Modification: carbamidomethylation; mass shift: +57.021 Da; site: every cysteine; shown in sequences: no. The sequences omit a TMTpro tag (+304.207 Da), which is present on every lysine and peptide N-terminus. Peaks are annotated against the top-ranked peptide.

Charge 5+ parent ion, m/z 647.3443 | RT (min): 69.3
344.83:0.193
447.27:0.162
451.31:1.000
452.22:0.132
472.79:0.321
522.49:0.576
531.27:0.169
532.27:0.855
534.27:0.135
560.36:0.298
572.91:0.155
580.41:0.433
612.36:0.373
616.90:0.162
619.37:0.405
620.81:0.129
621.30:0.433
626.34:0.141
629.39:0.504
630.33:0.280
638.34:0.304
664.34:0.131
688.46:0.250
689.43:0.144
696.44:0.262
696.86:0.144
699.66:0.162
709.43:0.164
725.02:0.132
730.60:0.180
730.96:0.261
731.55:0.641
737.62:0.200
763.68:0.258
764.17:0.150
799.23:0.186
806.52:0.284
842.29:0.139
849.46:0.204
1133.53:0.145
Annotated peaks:
447.27,b2
451.31,y1
452.22,y1 iso1
472.79,b6²⁺
522.49,b7²⁺
532.27,a3
560.36,b3
580.41,y2
619.37,y8²⁺
621.30,y13³⁺
688.46,b4
689.43,b4 iso1
709.43,y3
730.96,y16³⁺
806.52,y18³⁺
849.46,y19³⁺
Peptide matches:
  AALQQQVTDLETQHQTLQGEEEK | high
Molecular formula: C125[13C]14H228N34[15N]4O49 | Monoisotopic mass: 3231.6868 Da | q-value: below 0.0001 | Neutral mass: 3231.685 Da | Residues whose order the peaks leave open: A1-A2, T8-L10, E11-Q15, T16-E20

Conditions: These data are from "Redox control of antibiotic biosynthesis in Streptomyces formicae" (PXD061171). The sample was prepared from Streptomyces formicae. Protein digestion was performed with trypsin. Acquired on Orbitrap Eclipse with CID. Fragments were measured at unit resolution, so match them within 0.5 m/z.